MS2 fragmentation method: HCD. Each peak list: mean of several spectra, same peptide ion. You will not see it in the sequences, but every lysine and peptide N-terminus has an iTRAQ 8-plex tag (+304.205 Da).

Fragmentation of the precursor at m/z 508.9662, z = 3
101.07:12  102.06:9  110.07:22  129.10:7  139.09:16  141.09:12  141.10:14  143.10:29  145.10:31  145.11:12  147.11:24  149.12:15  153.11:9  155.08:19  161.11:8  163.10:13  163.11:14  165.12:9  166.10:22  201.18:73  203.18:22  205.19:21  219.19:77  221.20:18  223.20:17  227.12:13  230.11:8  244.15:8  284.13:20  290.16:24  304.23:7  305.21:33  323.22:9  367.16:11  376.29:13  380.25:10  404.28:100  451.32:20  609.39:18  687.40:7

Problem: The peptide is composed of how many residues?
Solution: Length: 9 residues.

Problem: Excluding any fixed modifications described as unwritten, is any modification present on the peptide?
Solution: No, nothing to report.

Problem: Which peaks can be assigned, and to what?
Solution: y_1 +K 451.32; y_3 +TG 609.39; b_1 +V 404.28; b_4 +PGE 687.40; a_1 376.29; Imm-Q 101.07; Imm-E 102.06; cleaved tag 305.21

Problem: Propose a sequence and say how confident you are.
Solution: VPGETQTGK
Estimated confidence: 99%